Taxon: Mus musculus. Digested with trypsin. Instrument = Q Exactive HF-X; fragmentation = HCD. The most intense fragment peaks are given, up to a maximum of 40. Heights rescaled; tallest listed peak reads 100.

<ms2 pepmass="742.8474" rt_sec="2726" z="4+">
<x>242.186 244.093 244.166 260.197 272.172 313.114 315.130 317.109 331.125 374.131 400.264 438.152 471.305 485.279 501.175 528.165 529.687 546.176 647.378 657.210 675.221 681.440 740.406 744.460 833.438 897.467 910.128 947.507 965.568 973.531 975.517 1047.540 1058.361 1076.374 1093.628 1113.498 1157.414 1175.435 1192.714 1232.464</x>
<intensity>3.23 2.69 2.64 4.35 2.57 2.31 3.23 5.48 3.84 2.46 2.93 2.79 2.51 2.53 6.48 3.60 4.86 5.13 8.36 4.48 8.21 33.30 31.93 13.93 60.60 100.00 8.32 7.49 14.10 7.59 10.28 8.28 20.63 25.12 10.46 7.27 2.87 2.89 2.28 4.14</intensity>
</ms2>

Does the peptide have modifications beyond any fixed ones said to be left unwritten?
No.

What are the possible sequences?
{"SGGDGGDEAEGSGVGAGEGETVQHFPLARPK": "very strong, 99%"}

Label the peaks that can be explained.
897.467 y17++, 833.438 y15++, 681.440 y6, 740.406 y13++, 1076.374 b13, 1058.361 b13-H2O, 965.568 y8, 1093.628 y9, 975.517 y19++, 647.378 y11++, 1047.540 y21++, 675.221 b8, 317.109 b4, 546.176 b7, 657.210 b8-H2O, 1232.464 b15, 331.125 internal EGSG, 528.165 b7-H2O, 315.130 internal GAGE, 400.264 y3, 1175.435 b14, 244.093 internal GEG, 244.166 y2, 471.305 y4, 374.131 b5

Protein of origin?
Zinc finger and BTB domain containing 10 (Zbtb10, E9Q8X5), residues 203 to 233.

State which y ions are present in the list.
y2, y3, y4, y6, y8, y9, y11, y13, y15, y17, y19 and y21.

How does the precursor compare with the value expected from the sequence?
Theoretical m/z = 742.8471, thus error = +0.3 ppm.

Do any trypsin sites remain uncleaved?
None present.